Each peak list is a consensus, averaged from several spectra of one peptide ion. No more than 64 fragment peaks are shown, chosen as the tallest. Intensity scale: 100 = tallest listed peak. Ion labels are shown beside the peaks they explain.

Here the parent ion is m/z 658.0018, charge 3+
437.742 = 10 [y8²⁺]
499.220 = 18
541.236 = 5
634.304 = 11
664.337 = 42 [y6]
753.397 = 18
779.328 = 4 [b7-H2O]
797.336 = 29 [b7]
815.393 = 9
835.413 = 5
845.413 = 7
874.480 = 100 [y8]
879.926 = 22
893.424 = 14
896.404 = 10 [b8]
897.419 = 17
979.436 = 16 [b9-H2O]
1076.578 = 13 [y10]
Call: FSTQFADVTTPLTSSLEK
Confidence: low

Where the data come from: This one is from Zea mays. Peptide fragmentation: CID.